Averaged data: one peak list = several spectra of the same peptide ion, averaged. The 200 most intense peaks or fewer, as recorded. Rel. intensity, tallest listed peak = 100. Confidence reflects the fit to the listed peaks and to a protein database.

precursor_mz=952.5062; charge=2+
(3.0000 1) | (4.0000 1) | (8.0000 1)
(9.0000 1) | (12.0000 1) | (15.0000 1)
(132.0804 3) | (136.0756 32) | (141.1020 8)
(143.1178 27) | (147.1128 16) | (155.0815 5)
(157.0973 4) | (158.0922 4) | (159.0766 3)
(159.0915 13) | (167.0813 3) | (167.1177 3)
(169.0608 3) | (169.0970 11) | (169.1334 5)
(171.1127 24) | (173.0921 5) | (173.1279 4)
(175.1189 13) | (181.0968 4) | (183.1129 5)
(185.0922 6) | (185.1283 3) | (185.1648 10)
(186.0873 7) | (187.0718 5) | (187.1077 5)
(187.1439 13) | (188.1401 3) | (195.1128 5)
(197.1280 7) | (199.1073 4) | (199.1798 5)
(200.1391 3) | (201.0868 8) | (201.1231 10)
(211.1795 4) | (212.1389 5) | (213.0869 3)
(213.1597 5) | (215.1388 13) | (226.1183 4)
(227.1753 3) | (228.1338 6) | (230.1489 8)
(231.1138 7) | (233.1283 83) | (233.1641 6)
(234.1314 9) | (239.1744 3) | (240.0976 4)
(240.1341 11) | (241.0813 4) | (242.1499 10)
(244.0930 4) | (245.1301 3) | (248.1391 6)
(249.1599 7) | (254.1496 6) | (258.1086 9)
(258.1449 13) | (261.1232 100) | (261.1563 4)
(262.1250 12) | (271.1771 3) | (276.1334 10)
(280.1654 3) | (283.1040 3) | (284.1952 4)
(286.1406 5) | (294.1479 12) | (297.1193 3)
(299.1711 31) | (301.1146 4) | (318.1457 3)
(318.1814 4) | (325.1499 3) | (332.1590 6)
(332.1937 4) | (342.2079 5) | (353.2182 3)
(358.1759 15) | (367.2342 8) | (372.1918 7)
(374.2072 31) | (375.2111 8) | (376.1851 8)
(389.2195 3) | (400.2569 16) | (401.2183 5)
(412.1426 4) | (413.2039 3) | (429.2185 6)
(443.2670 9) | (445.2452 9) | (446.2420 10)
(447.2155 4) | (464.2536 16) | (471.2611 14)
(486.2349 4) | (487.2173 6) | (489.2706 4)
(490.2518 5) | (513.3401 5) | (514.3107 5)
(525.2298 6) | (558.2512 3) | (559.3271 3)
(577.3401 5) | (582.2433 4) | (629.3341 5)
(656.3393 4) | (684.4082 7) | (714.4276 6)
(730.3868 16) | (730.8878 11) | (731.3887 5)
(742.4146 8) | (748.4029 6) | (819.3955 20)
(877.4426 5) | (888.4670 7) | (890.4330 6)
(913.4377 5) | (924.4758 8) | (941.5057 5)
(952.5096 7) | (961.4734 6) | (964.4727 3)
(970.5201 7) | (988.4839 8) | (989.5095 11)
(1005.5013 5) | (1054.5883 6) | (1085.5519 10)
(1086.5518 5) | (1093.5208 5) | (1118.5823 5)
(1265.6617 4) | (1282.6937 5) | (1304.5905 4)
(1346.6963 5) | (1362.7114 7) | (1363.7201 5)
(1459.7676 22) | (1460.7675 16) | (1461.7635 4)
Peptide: PYIAPPYITGLLDDVEK
ID confidence: 0.99
Modified residues: none; Formula: C90H138N18O27; Monoisotopic mass: 1902.9979 Da; Intensity explained: 39%; Bond coverage: 9 of 16
Fragment ions:
136.0756  imm Y
147.1128  y1
233.1283  a2
234.1314  a2 isotope
258.1449  y2-H2O
261.1232  b2
262.1250  b2 isotope
284.1952  int GLL
342.2079  int LLD
358.1759  int PPY
374.2072  b3
375.2111  b3 isotope
429.2185  int APPY
445.2452  b4
471.2611  int PPYI
490.2518  y4
629.3341  int PPYITG
730.3868  y13++
730.8878  y13++ isotope
731.3887  y13++ 2nd isotope
888.4670  y8
952.5096  precursor++
989.5095  y9
1265.6617  y11
1362.7114  y12
1363.7201  y12 isotope
1459.7676  y13
1460.7675  y13 isotope
1461.7635  y13 2nd isotope

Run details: The analysed material came from Escherichia coli. Frag. method: HCD.